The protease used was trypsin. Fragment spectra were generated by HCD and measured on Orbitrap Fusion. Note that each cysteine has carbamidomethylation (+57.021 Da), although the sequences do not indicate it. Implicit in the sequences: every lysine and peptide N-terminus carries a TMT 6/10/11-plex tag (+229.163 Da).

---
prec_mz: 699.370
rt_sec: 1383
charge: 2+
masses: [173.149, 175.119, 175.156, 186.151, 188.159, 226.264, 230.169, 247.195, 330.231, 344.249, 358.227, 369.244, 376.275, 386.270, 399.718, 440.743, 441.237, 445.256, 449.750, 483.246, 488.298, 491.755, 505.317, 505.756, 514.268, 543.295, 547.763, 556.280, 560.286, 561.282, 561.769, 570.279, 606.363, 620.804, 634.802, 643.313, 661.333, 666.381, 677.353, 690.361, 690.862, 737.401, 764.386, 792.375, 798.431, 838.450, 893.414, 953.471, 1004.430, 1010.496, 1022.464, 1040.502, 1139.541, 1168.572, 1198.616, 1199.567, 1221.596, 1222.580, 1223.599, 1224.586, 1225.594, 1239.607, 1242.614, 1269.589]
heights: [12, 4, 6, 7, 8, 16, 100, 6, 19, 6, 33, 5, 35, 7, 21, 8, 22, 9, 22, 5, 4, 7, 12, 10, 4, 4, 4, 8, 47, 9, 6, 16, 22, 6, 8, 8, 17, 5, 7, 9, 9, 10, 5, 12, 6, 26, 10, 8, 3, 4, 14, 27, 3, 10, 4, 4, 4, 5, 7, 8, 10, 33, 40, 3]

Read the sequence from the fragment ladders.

Precursor (2+) at m/z 699.370: neutral mass 1396.725 Da.

y ions: C-terminus first, starting mass water plus a proton (19.018):
y1 376.275: +357.257 = K(+229.16)
y2 505.317: +129.042 = E
y3 606.363: +101.046 = T
y4 737.401: +131.038 = M
y5 838.450: +101.049 = T
y6 953.471: +115.021 = D
y7 1040.502: +87.031 = S
Subtracting the last y ion from MH+: 357.23 = Q with the terminal +229.16

The b ladder begins at 1.007 (a proton) and is read from the N-terminus:
b1 358.227: +357.220 = Q with the terminal +229.16
b2 445.256: +87.029 = S
b3 560.286: +115.030 = D
b4 661.333: +101.047 = T
b5 792.375: +131.042 = M
b6 893.414: +101.039 = T
b7 1022.464: +129.050 = E
How far from the last b ion to MH+ minus water? 357.26 = K(+229.16)

The sequence assigned to this spectrum is QSDTMTEK, and its computed mass is 1396.727 Da.

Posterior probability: 99%
Peak identities: intact tag at 230.17, b3 at 560.29, y1 at 376.28, b1 at 358.23, y7 at 1040.50, y5 at 838.45, y3 at 606.36, a1 at 330.23, b4 at 661.33, b7 at 1022.46, b5 at 792.38, y2 at 505.32, b6 at 893.41, y4 at 737.40, p-NH3 2+ at 690.86, p-H2O 2+ at 690.36, b2 at 445.26, y6 at 953.47, b4-H2O at 643.31, y2-NH3 at 488.30